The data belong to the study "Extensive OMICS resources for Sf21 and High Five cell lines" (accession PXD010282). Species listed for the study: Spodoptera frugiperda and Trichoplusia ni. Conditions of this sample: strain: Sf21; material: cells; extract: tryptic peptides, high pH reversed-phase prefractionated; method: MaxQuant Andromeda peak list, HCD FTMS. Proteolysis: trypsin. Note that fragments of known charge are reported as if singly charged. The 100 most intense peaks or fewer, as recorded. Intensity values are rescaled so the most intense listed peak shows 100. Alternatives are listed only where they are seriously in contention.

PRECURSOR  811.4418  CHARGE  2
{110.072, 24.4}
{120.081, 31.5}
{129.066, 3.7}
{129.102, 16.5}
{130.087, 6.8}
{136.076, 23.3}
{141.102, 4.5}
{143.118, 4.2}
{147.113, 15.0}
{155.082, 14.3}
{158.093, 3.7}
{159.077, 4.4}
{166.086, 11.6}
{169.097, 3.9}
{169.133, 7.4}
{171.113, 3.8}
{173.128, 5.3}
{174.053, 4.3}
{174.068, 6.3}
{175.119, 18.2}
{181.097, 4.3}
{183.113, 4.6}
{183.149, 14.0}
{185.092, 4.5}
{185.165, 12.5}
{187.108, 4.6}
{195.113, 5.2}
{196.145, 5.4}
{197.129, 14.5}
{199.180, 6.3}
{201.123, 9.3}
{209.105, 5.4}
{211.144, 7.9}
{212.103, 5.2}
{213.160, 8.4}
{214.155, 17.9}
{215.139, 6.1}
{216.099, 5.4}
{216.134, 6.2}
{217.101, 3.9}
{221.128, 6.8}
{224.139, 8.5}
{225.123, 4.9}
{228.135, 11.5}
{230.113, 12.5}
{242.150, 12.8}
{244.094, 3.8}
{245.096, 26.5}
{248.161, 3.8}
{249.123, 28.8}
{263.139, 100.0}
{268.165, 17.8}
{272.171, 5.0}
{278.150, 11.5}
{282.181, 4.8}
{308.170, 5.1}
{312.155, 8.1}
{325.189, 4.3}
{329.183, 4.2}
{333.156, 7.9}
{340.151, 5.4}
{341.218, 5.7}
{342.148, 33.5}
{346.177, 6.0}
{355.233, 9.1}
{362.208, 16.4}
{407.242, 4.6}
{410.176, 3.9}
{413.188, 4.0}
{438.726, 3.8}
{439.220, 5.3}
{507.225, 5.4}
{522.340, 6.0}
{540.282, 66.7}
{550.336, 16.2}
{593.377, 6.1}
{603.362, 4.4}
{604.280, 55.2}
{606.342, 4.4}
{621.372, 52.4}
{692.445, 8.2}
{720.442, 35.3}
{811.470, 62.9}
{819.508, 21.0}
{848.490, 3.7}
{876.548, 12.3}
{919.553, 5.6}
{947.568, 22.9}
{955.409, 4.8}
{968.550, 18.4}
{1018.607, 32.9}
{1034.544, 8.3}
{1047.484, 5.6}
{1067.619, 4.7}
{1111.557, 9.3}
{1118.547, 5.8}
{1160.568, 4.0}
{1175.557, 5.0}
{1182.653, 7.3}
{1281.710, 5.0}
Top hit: VSLLHAVVGAAPPM(+15.99)PF, very strong, 98%
Modifications: oxidation on M14
Elemental formula: C76H120N18O19S
Precursor error: -0.5 ppm
Explained intensity: 47%
Bond coverage: 11 of 15
Observed mass: 1620.869 Da
Stretches of unproven order: V1-S2, L3-H5, G9-A10
Ion assignments: y1 +F 166.086; y2 +P 263.139; y3 +M(+15.99) 410.176; y4 +P 507.225; y5 +P 604.280; b2 +VS 187.108; b5 +LLH 550.336; b6 +A 621.372; b7 +V 720.442; b8 +V 819.508; b10 +GA 947.568; b11 +A 1018.607; y3-CH4SO 346.177; y5-CH4SO 540.282; b2-H2O 169.097; b3-H2O 282.181; b6-H2O 603.362; a5 522.340; a6 593.377; a7 692.445; internal VGA 228.135; internal HAV 308.170; internal PPM(+15.99) 342.148; internal HAVV 407.242; internal APPM(+15.99) 413.188; H immonium 110.072; F immonium 120.081